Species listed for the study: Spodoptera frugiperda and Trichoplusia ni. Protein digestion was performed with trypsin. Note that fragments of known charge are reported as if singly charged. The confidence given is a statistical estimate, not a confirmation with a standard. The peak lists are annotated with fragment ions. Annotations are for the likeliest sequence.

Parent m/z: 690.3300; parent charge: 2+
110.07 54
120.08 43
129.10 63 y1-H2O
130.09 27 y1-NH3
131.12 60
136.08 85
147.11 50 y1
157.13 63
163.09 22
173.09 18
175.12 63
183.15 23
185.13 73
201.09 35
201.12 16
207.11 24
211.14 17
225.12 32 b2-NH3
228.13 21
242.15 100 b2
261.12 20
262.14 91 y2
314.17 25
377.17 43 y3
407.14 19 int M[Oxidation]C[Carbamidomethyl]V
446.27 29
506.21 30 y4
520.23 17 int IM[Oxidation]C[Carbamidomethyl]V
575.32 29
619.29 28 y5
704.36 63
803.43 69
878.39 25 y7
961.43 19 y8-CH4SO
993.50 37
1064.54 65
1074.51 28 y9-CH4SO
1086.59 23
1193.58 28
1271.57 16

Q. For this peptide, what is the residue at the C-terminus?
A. Lysine, K.

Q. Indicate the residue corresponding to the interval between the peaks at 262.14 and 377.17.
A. Observed 115.03, residue mass 115.03, matched to aspartate (D).

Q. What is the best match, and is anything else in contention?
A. {"LQIM[Oxidation]C[Carbamidomethyl]VIEDDK": "99%"}

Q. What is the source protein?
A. Elongation factor 1-beta' (LOC118271654, A0A2H1WH12, Spodoptera frugiperda), residues 185 to 195 (other genes whose proteins hold it: 1).